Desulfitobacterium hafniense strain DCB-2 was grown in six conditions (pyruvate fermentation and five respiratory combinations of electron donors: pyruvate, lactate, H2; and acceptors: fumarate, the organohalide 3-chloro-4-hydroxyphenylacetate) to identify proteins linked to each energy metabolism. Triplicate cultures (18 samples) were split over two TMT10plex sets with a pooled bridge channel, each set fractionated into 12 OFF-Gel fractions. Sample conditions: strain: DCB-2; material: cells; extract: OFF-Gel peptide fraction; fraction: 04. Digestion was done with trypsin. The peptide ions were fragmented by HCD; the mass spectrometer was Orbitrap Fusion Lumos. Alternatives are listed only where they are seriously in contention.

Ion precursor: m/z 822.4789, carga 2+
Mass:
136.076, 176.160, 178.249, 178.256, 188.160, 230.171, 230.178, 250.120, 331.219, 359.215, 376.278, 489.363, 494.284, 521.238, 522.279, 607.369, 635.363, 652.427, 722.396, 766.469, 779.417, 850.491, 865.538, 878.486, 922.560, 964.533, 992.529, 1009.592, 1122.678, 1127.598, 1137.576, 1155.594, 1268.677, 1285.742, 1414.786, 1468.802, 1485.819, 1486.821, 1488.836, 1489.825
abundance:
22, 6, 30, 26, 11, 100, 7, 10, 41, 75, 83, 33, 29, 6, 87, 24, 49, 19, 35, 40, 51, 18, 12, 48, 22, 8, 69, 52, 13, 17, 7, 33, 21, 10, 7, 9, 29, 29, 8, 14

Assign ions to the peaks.
immonium Y at 136.076 | whole tag at 230.171 | a1 at 331.219 | b1 at 359.215 | y1 at 376.278 | y2 at 489.363 | a2 at 494.284 | b2 at 522.279 | a3 at 607.369 | b3 at 635.363 | y3 at 652.427 | b4 at 722.396 | y4 at 766.469 | b5 at 779.417 | a6 at 850.491 | y5 at 865.538 | b6 at 878.486 | y6 at 922.560 | a7 at 964.533 | b7 at 992.529 | y7 at 1009.592 | y8 at 1122.678 | a8 at 1127.598 | b8-H2O at 1137.576 | b8 at 1155.594 | b9 at 1268.677 | y9 at 1285.742

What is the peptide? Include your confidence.
(+229.16)-EYISGVNYIK(+229.16) (almost certain, 99%)

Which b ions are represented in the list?
b1, b2, b3, b4, b5, b6, b7, b8 and b9.

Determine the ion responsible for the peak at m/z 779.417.
m/z 779.417 is identified as b5, representing the first 5 residues (EYISG), charge 1+.